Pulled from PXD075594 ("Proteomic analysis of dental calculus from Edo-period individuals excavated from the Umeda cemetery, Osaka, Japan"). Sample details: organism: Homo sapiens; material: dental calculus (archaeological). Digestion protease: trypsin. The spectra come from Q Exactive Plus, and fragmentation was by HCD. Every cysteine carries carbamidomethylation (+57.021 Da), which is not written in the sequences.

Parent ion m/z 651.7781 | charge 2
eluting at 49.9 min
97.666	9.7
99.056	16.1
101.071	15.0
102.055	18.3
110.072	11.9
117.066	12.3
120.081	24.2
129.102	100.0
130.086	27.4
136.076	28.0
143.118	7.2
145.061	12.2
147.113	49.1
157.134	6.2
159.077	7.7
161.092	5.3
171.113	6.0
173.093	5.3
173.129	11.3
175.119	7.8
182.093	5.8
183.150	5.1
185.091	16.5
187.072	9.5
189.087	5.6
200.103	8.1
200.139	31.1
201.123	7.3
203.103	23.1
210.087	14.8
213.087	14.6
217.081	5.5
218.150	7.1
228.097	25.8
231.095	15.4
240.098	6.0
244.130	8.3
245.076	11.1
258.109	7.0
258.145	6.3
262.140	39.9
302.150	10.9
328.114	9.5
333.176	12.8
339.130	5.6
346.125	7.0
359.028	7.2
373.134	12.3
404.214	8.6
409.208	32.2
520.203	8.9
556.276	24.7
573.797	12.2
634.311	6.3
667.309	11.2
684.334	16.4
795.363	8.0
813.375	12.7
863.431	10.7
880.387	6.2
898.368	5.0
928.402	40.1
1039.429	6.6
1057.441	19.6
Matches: {"GSTEDEQFFDK": 0.99}
PTMs: none
Elemental formula: C56H79N13O23
Monoisotopic mass: 1301.5412 Da
Error: +0.4 ppm
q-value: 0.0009
Measured neutral mass: 1301.542 Da
Residues the ladder does not order: G1-S2
Fragment matches: immonium Q (101.071); immonium E (102.055); a2 (117.066); immonium F (120.081); y1-H2O (129.102); y1-NH3 (130.086); b2 (145.061); y1 (147.113); b3-H2O (228.097); y2-H2O (244.130); y2 (262.140); int TED-H2O (328.114); int TED (346.125); int DEQ (373.134); y3 (409.208); int DEQF (520.203); y4 (556.276); y5-NH3 (667.309); y5 (684.334); y6-H2O (795.363); y6 (813.375); y7 (928.402); y8-H2O (1039.429); y8 (1057.441)